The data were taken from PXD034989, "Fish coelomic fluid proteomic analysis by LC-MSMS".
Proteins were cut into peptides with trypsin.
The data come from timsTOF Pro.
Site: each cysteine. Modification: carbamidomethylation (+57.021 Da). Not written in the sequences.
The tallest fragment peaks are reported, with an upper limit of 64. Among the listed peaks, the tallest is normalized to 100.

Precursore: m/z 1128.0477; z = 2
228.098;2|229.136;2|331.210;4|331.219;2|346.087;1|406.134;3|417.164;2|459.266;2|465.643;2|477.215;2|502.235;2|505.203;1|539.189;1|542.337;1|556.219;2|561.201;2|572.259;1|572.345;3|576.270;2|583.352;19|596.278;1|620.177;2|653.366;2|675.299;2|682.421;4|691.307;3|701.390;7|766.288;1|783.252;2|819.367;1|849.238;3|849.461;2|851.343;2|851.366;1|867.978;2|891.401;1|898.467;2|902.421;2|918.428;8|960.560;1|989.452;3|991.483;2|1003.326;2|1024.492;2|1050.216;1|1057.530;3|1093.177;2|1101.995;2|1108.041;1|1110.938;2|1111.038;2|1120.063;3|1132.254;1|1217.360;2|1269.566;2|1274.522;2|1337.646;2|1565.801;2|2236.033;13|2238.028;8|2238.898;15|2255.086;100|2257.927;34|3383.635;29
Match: GSTCVSVQVACFYNVPTPIR (90%)
Monoisotopic mass: 2254.0875 Da; Precursor neutral mass: 2254.081 Da; Order not fixed by the main ion series: G1-C4, S6-V7, C11-N14, P16-R20
Fragment matches:
m/z 228.098: b3-H2O
m/z 406.134: b4
m/z 505.203: b5
m/z 583.352: y5
m/z 682.421: y6
m/z 691.307: b7
m/z 819.367: b8
m/z 918.428: b9
m/z 989.452: b10
m/z 1337.646: y11
m/z 2255.086: prec